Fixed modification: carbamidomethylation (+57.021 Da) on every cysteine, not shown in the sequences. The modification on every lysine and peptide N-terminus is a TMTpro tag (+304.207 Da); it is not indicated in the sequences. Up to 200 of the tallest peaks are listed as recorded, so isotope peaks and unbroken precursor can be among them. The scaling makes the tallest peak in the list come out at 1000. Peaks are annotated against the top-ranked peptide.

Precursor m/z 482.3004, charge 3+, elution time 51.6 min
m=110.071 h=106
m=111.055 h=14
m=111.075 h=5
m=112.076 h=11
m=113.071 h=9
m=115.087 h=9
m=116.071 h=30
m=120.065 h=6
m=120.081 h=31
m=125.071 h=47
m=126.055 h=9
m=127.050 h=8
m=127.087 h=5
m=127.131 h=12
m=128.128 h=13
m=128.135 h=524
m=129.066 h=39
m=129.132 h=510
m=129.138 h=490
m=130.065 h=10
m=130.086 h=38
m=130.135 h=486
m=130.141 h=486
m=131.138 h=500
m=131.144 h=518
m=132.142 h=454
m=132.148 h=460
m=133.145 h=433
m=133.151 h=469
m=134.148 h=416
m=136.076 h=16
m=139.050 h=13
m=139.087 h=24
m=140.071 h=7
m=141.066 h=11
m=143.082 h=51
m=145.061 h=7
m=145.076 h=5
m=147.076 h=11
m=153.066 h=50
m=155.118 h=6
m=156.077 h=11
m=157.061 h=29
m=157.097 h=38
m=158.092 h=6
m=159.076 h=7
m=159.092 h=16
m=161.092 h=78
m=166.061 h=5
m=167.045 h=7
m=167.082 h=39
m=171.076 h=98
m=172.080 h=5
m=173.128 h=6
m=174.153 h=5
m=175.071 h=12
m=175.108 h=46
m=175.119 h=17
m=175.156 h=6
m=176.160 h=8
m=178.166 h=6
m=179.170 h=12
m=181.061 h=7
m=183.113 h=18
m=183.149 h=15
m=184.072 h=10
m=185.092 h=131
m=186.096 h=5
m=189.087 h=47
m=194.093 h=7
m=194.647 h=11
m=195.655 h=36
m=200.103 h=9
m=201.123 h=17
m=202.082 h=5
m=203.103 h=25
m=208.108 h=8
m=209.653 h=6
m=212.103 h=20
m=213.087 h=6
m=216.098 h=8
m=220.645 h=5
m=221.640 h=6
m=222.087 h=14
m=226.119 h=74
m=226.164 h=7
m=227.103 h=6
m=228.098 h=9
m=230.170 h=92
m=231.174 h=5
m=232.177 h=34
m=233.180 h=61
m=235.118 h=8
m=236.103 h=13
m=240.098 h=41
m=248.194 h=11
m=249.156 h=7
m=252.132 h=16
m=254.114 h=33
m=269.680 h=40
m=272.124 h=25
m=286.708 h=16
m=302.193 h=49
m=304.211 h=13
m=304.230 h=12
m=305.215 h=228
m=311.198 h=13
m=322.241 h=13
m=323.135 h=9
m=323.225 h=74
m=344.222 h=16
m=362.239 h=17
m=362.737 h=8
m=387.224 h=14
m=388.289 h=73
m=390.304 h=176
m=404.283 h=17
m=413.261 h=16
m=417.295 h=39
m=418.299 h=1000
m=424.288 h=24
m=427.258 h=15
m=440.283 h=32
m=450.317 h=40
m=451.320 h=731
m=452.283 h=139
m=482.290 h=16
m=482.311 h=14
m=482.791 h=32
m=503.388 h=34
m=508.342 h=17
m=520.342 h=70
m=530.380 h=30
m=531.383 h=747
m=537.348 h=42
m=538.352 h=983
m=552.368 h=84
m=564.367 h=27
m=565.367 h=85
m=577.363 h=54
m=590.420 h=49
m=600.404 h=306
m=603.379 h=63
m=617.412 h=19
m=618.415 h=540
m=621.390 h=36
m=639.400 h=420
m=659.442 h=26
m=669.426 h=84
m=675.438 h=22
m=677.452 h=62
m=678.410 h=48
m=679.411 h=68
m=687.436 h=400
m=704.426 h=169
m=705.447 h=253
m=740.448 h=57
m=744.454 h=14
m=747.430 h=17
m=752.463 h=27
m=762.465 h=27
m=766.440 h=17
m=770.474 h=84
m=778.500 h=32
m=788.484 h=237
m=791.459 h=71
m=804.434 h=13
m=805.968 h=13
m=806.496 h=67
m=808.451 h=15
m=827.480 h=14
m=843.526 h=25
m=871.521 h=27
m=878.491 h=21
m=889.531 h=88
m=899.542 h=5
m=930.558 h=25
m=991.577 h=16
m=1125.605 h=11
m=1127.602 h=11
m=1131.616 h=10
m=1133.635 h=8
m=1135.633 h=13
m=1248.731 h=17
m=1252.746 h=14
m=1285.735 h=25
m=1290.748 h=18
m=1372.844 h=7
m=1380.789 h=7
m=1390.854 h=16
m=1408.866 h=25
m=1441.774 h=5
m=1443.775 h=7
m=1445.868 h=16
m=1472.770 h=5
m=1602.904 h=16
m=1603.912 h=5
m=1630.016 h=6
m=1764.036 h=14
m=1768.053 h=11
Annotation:
- 451.320: y1 +K
- 226.164: y1 2+
- 538.352: y2 +S
- 269.680: y2 2+
- 639.400: y3 +T
- 740.448: y4 +T
- 827.480: y5 +S
- 418.299: b1 +I
- 531.383: b2 +L
- 618.415: b3 +S
- 705.447: b4 +S
- 806.496: b5 +T
- 520.342: y2-H2O
- 621.390: y3-H2O
- 311.198: y3-H2O 2+
- 600.404: b3-H2O
- 687.436: b4-H2O
- 788.484: b5-H2O
- 889.531: b6-H2O
- 390.304: a1
- 503.388: a2
- 590.420: a3
- 677.452: a4
- 778.500: a5
- 147.076: internal-SS-CO
- 157.061: internal-SS-H2O
- 161.092: internal-ST-CO
- 171.076: internal-ST-H2O
- 173.128: internal-LS-CO
- 175.071: internal-SS
- 175.108: internal-TT-CO
- 183.113: internal-LS-H2O
- 185.092: internal-TT-H2O
- 189.087: internal-ST
- 201.123: internal-LS
- 203.103: internal-TT
- 305.215: tag ion
- 127.131: tag reporter
- 128.128: tag reporter
- 128.135: tag reporter
- 129.132: tag reporter
- 129.138: tag reporter
- 130.135: tag reporter
- 130.141: tag reporter
- 131.138: tag reporter
- 131.144: tag reporter
- 132.142: tag reporter
- 132.148: tag reporter
- 133.145: tag reporter
- 133.151: tag reporter
- 134.148: tag reporter
- 172.080: internal-ST-H2O isotope
- 186.096: internal-TT-H2O isotope
Proposed peptides: {"ILSSTTSK": 0.99}
Error: -0.0 ppm | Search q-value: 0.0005 | Protein match: Alpha-internexin (Ina, P23565) | Organism: Rattus norvegicus | Precursor neutral mass: 1443.879 Da

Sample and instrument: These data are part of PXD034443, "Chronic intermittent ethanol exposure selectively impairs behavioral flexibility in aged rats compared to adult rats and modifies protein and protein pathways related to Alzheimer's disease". The sample material stems from Rattus norvegicus. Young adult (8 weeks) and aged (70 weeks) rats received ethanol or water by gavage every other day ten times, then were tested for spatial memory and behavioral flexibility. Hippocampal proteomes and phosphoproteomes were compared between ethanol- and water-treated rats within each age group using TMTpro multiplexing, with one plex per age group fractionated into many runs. Conditions of this sample: material: hippocampus; time: aged (70 weeks old at start); tmt mix: ethanol gavage and water gavage rats; fraction: 5. Digestion enzyme: trypsin. What were the spectra measured on? Q Exactive HF.